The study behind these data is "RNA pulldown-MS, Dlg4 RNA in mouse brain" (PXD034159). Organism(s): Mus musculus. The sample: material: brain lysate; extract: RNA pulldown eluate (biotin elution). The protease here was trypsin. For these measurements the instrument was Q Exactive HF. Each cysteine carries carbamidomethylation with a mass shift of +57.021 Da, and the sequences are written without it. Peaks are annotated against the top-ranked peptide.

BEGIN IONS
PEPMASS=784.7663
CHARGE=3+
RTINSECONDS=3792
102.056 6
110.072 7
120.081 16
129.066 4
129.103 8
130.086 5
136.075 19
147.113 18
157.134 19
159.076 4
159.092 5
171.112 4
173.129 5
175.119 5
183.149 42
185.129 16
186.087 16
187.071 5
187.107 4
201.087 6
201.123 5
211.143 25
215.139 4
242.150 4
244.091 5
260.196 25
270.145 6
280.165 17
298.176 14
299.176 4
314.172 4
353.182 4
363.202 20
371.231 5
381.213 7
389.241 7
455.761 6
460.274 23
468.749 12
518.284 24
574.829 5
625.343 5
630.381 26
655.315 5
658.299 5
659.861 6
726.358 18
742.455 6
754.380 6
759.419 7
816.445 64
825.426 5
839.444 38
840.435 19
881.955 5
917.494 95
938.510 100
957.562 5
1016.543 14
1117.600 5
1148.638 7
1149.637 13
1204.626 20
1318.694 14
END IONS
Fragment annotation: {"y(1) +K": 147.113, "y(2) +L": 260.196, "y(3) +E": 389.241, "y(4) +A": 460.274, "y(6) +GI": 630.381, "y(7) +E": 759.419, "y(8) +G": 816.445, "y(9) +T": 917.494, "y(10) +V": 1016.543, "y(11) +T": 1117.600, "y(12) +S": 1204.626, "b(2) +AL": 185.129, "b(3) +E": 314.172, "b(6) +FQH": 726.358, "b(7) +I": 839.444, "b(8) +V": 938.510, "b(9)++ +P": 518.284, "b(10) +I": 1148.638, "b(10)++": 574.829, "y(1)-H2O": 129.103, "y(1)-NH3": 130.086, "y(3)-H2O": 371.231, "b(12)-H2O": 1318.694, "b(12)-H2O++": 659.861, "b(17)-NH3++": 881.955, "a(2)": 157.134, "internal-TG": 159.076, "internal-GI": 171.112, "internal-IS-CO": 173.129, "internal-PI-CO": 183.149, "internal-GE": 187.071, "internal-AE": 201.087, "internal-IS": 201.123, "internal-PI": 211.143, "internal-GIA": 242.150, "internal-GEG": 244.091, "internal-PIS-H2O": 280.165, "internal-PIS": 298.176, "E immonium": 102.056, "H immonium": 110.072, "F immonium": 120.081}
Candidate: ALEFQHIVPISTVTGEGIAELK (99%)
Formula: C107H174N26O33
Intensity explained: 80%
Source protein: GTP-binding protein 10 (Gtpbp10, Q8K013)
Location: 315-336
Protein's organism: Mus musculus
Measured neutral mass: 2351.277 Da
Stretches of unproven order: A1-L2, F4-H6, G17-I18